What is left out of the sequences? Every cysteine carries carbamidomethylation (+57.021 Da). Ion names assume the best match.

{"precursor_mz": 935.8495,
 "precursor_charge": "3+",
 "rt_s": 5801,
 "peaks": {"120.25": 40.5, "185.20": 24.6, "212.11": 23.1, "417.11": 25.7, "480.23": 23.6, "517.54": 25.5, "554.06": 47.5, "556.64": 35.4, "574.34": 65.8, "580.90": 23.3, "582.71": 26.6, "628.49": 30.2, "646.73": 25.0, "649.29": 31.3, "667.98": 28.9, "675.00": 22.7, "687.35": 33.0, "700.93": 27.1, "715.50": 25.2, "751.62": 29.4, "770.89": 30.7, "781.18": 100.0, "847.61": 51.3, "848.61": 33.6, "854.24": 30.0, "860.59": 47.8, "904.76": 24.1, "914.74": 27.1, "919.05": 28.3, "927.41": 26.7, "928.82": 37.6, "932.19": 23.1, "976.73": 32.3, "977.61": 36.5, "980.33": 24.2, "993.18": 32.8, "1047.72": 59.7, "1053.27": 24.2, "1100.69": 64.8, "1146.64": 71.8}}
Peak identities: 120.25 imm. F, 185.20 a2, 517.54 y5, 574.34 y6, 649.29 b6, 687.35 y7, 751.62 y23-H2O 3+, 781.18 b16 2+, 847.61 y8, 848.61 y8 M+1, 976.73 y9, 980.33 b20 2+, 1047.72 y10, 1100.69 b11, 1146.64 y11
Top candidate: VLPLLIHGDAAFAGQGVVAECLGLSGLK - 90%
PTMs: only the fixed ones
Explained intensity: 48%
Bonds covered: 10 of 27
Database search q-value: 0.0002
Precursor neutral mass: 2804.527 Da

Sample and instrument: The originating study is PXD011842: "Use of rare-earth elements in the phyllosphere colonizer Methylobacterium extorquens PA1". The sample was taken from Methylorubrum extorquens PA1. Sample conditions: strain: PA1; material: bacterial cells. Proteolysis: trypsin. Fragmentation: HCD; instrument: Orbitrap Fusion. Fragments were measured at unit resolution, so match them within 0.5 m/z.